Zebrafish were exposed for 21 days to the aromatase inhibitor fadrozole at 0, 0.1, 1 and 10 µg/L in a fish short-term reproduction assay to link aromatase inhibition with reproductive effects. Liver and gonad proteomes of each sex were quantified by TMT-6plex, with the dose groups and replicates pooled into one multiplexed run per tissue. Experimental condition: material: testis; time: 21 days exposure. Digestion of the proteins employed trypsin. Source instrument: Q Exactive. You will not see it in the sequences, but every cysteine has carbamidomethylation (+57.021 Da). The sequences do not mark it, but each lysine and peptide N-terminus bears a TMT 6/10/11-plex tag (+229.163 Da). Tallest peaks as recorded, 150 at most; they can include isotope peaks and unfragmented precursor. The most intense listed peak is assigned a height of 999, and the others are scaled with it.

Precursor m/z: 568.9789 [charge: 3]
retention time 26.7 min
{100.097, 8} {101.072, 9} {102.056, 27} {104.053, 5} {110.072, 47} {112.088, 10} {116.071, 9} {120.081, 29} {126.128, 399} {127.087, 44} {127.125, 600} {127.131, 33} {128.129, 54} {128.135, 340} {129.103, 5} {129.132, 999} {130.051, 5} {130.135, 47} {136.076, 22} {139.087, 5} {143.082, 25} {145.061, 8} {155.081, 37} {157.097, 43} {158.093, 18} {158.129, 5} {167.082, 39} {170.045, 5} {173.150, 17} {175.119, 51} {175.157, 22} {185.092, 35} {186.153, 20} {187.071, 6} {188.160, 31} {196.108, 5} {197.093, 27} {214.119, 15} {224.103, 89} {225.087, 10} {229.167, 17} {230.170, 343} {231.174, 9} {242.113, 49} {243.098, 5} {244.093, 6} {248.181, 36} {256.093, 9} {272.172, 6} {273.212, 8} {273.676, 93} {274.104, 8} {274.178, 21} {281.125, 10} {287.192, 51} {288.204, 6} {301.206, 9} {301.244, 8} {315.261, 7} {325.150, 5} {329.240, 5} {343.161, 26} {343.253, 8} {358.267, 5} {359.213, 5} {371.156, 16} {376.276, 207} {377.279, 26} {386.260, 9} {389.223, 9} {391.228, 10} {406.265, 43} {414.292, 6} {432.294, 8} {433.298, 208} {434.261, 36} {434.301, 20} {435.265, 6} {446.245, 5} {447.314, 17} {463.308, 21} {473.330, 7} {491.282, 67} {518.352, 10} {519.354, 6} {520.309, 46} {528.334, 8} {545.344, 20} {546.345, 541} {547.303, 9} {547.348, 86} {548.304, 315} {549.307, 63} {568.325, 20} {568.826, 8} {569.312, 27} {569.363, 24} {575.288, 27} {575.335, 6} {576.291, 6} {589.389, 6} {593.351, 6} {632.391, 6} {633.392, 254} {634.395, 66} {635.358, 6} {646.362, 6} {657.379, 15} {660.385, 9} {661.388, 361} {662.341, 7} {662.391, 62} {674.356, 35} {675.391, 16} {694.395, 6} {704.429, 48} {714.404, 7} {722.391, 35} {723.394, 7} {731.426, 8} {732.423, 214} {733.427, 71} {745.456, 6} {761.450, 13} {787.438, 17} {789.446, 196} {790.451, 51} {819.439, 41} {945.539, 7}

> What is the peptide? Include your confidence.
GFGGLAGPSGEP[Oxidation]GK, high, 90%

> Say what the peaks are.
{"129.132": "reporter", "127.125": "reporter", "546.345": "y3", "126.128": "reporter", "661.388": "b5", "230.170": "whole tag", "128.135": "reporter", "548.304": "b4", "633.392": "a5", "732.423": "b6", "433.298": "y2", "376.276": "y1", "789.446": "b7", "273.676": "y3^2+", "224.103": "int. GPS-18", "547.348": "y3 M+1", "733.427": "b6 M+1", "491.282": "b3", "634.395": "a5 M+1", "549.307": "b4 M+1", "662.391": "b5 M+1", "128.129": "reporter", "790.451": "b7 M+1", "287.192": "b1", "242.113": "int. GPS", "704.429": "a6", "130.135": "reporter", "520.309": "a4", "127.087": "int. GP-28", "157.097": "int. PS-28", "406.265": "a2", "819.439": "y6", "167.082": "int. PS-18", "155.081": "int. GP", "434.261": "b2", "185.092": "int. PS", "127.131": "reporter", "120.081": "Imm-F", "102.056": "Imm-E", "377.279": "y1 M+1", "274.178": "y3^2+ M+1", "434.301": "y2 M+1", "371.156": "int. PSGE", "675.391": "y4", "657.379": "y4-18", "761.450": "a7", "225.087": "int. EP[Oxidation]-18", "256.093": "int. SGE-18", "231.174": "whole tag M+1", "528.334": "y3-18", "274.104": "int. SGE", "145.061": "int. SG", "435.265": "b2 M+1", "187.071": "int. GE", "358.267": "y1-18", "243.098": "int. EP[Oxidation]"}

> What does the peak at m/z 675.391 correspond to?
m/z 675.391 is y4: the last 4 residues (EPGK), charge 1+.

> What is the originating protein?
Collagen, type I, alpha 1b precursor (col1a1b, Q6PEI9), residues 958 to 971.

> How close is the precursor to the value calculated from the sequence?
Error in ppm: -5.8 (calculated m/z 568.9822).

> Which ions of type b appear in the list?
b1, b2, b3, b4, b5, b6 and b7.